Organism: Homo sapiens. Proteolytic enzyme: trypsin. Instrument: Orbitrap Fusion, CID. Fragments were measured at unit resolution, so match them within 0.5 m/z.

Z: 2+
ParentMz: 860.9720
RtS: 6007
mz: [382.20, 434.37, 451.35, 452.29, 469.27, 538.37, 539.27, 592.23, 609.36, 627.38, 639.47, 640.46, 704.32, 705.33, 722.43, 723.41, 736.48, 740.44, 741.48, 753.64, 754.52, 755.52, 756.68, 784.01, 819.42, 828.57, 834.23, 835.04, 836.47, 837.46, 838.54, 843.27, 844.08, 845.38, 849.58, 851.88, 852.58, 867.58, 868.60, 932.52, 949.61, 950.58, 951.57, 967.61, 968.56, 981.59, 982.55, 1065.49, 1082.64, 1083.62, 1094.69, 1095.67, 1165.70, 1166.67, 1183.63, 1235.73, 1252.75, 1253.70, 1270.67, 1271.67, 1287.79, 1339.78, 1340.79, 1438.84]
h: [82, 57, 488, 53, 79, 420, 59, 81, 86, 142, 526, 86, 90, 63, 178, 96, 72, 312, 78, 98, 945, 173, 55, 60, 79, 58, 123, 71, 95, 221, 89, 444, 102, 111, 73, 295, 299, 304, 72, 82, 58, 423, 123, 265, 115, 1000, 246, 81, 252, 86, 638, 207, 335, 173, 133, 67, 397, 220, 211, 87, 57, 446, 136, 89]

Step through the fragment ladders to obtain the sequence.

For the precursor at m/z 860.9720 in charge state 2+, the neutral mass is 1719.929 Da.

Beginning at water plus a proton (19.018), read the y ions from the C-terminus:
y1 451.35: +432.33 = K(+304.21)
y2 538.37: +87.02 = S
y3 639.47: +101.10 = T
y4 754.52: +115.05 = D
y5 867.58: +113.06 = L/I
y6 981.59: +114.01 = N
y7 1094.69: +113.10 = L/I
y8 1165.70: +71.01 = A
y9 1252.75: +87.05 = S
y10 1339.78: +87.03 = S
y11 1438.84: +99.06 = V
Between the last y ion and the whole peptide (MH+): 282.10 = residues left unassigned

b-ion series, N-terminus onward, starting at 1.007 (a proton):
b ion 382.20: +381.19 = residues left unassigned
b ion 469.27: +87.07 = S
b ion 627.38: +158.11 = a mass that would fit A + S, or G + T
b ion 740.44: +113.06 = L/I
b ion 967.61: +227.17 = a mass that would fit A + R, or L/I + N, or Q + V
b ion 1082.64: +115.03 = D
b ion 1183.63: +100.99 = T
b ion 1270.67: +87.04 = S
Whole peptide (MH+, less water) minus the last b ion: 432.26 = K(+304.21)

From these steps alone: {282.10}VSSALNLDTSK[+304.2071]. I and L are not distinguished.

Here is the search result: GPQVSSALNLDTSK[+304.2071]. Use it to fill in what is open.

- GPQ: calculated 282.133, observed 282.10
The peptide's calculated mass is 1719.933 Da.

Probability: 99%
Ions assigned:
- y6, 981.59
- y4, 754.52
- y7, 1094.69
- y3, 639.47
- y1, 451.35
- y10, 1339.78
- b10-NH3, 950.58
- y2, 538.37
- y9, 1252.75
- y8, 1165.70
- b8, 740.44
- y5, 867.58
- precursor-H2O++, 851.88
- b10, 967.61
- b11, 1082.64
- y6 13C, 982.55
- b9-NH3, 837.46
- y9 13C, 1253.70
- b13, 1270.67
- y7 13C, 1095.67
- b8-H2O, 722.43
- y4 13C, 755.52
- y8 13C, 1166.67
- b7, 627.38
- y10 13C, 1340.79
- b12, 1183.63
- b10-NH3 13C, 951.57
- b10 13C, 968.56
- b9-H2O, 836.47
- b9-NH3 13C, 838.54
- y11, 1438.84
- b13 13C, 1271.67
- b11 13C, 1083.62
- y3 13C, 640.46
- b7-H2O, 609.36
- b4, 382.20
- b11-NH3, 1065.49
- b5, 469.27
- b8 13C, 741.48
- y5-H2O, 849.58
- y4-H2O, 736.48
- y5 13C, 868.60
- y9-NH3, 1235.73
- y12++, 784.01
- b10-H2O, 949.61
- y1-NH3, 434.37